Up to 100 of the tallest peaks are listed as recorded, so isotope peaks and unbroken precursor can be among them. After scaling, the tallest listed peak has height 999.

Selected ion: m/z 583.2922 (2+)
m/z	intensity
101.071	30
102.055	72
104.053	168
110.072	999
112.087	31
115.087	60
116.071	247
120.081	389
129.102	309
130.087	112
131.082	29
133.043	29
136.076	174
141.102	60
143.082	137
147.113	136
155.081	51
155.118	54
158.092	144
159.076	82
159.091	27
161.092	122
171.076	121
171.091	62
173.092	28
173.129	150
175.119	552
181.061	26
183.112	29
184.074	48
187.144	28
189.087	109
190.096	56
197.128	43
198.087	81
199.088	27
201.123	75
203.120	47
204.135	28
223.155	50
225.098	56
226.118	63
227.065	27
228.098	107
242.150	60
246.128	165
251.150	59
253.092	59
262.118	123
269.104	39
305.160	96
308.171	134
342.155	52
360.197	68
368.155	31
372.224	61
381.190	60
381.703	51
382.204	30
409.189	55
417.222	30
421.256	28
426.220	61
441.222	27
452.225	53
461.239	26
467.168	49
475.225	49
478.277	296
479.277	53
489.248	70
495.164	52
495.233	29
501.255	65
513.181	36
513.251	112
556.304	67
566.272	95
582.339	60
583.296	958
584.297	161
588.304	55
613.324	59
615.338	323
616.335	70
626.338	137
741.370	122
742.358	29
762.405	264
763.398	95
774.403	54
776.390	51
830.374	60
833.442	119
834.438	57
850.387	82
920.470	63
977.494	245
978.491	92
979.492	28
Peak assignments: 175.119 y1 +R, 421.256 y3 +FV, 478.277 y4 +G, 615.338 y5 +H, 308.171 y5^2, 762.405 y6 +F, 381.703 y6^2, 833.442 y7 +A, 417.222 y7^2, 920.470 y8 +S, 977.494 y9 +G, 489.248 y9^2, 189.087 b2 +ST, 158.092 y1-NH3, 452.225 y8-NH3^2, 171.076 b2-H2O, 228.098 b3-H2O, 161.092 a2, 131.082 internal TG-CO, 159.076 internal TG, 342.155 internal FHG, 441.222 internal HGFV, 110.072 imm(H), 112.087 imm(R-NH3), 120.081 imm(F), 382.204 y6^2 isotope, 479.277 y4 isotope, 834.438 y7 isotope, 978.491 y9 isotope, 979.492 y9 2nd isotope
Best match: STGSAFHGFVR (confidence 99%)
PTMs: none; Calculated mass: 1164.5676 Da; Error: +1.9 ppm; Explained intensity: 44%; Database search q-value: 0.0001; Protein match: Uricase (NCU07853, Q7SBV5); Stretches of unproven order: S1-T2, F9-V10

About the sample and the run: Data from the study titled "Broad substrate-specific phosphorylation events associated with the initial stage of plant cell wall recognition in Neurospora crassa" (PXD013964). The specimen is from Neurospora crassa. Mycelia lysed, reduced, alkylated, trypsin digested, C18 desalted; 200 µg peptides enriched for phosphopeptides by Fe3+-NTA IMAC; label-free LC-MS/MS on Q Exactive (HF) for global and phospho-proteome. The sample: strain: FGSC 2489; genotype: wild type; medium: Vogel's salts, pre-grown on 2% sucrose; treatment: glucomannodextrins; dose: 2 mM; time: 2 minute. Cleaved with trypsin.